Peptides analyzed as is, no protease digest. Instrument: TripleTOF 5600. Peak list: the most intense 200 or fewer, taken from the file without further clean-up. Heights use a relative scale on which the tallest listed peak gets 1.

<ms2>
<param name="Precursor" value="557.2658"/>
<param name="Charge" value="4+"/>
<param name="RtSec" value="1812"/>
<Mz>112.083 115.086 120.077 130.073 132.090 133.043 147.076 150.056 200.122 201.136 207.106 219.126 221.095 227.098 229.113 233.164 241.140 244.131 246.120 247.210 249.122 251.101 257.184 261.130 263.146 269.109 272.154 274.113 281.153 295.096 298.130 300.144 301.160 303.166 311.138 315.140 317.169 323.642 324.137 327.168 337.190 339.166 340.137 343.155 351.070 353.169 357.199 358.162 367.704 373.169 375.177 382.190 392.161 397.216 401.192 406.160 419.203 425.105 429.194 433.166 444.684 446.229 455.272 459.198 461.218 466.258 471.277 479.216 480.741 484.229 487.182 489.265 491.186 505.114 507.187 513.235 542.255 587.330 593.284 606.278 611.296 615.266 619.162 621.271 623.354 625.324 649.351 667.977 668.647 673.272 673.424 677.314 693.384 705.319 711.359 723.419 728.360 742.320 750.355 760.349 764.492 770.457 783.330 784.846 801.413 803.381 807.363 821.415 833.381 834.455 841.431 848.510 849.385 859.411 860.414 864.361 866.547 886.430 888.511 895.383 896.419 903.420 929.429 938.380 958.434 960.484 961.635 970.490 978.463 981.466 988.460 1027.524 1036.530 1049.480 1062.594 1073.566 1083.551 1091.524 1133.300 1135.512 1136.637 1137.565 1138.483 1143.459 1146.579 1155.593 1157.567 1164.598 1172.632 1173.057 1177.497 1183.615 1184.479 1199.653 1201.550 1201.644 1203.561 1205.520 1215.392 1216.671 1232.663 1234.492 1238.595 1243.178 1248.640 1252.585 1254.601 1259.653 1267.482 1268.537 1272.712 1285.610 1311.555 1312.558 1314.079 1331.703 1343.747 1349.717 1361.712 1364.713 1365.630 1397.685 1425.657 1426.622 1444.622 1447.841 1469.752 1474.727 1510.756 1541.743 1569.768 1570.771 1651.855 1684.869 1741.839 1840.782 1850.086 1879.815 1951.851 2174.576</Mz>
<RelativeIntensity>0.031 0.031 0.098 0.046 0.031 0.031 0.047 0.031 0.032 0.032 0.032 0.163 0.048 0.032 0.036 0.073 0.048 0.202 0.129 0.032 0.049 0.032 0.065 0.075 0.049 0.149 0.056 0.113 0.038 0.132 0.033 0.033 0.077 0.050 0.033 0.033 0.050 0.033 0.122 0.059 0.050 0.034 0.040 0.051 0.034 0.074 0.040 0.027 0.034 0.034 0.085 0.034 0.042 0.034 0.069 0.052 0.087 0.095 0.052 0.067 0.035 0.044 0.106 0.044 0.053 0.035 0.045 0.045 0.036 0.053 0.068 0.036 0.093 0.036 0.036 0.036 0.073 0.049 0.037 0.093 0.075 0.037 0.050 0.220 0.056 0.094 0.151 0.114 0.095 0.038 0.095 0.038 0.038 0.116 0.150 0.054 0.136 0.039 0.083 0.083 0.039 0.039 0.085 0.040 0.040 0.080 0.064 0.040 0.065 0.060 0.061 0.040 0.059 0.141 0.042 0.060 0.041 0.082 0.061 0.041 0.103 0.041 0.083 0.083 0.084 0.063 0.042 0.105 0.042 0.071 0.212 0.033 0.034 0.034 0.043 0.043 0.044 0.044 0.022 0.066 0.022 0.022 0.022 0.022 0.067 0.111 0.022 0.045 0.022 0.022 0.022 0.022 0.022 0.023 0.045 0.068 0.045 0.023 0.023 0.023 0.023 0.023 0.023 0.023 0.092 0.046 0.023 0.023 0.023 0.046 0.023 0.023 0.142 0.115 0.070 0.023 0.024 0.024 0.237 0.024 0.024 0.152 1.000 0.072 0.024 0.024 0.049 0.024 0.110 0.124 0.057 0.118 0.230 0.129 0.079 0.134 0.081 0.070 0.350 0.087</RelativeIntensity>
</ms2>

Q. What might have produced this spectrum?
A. SWMHHWLLFEMSRHSLE (confident)

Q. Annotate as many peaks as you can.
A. 227.10 b5^3 | 246.12 a2 | 274.11 b2 | 340.14 b5^2 | 433.17 b6^2 | 623.35 y5-H2O | 711.36 y6-NH3 | 728.36 y6 | 841.43 y7-H2O | 859.41 y7 | 860.41 y7+i | 978.46 b7 | 988.46 y8 | 1091.52 b8 | 1135.51 y9 | 1238.60 b9 | 1248.64 y10 | 1361.71 y11 | 1684.87 y13 | 1741.84 b13

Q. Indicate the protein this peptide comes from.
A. HLA class II histocompatibility antigen gamma chain (CD74, P04233), residues 183 to 199.

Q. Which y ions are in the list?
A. y6, y7, y8, y9, y10, y11 and y13.

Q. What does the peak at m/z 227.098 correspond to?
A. m/z: 227.098 | Ion: b5^3 | Description: the first 5 residues (SWMHH), charge 3+